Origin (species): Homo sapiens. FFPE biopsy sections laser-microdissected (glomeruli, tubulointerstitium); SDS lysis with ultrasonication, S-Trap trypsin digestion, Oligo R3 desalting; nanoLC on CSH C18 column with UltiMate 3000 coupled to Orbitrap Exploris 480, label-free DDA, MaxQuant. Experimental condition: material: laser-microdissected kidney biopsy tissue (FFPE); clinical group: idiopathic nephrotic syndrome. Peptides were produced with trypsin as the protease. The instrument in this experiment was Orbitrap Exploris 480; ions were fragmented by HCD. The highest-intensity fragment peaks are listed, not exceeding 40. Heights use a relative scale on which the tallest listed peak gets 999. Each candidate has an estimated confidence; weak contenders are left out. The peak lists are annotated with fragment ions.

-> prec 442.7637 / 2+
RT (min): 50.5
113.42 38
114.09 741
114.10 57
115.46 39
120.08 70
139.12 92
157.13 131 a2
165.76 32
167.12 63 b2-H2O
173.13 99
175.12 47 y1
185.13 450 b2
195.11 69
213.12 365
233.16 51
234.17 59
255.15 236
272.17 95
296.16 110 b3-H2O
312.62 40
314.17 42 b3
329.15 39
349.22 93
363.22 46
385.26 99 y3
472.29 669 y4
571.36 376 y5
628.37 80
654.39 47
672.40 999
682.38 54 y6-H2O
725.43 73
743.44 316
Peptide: LAEVSPLR [high, 95%]; else LAEVSLPR [very low, 5%]
The peaks leave doubt about the order of one residue pair.
Chemical formula: C39H69N11O12
Monoisotopic mass: 883.5127 Da
Explained intensity: 35%
Bonds covered: 5 of 7
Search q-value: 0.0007
Species: Homo sapiens
Neutral mass: 883.513 Da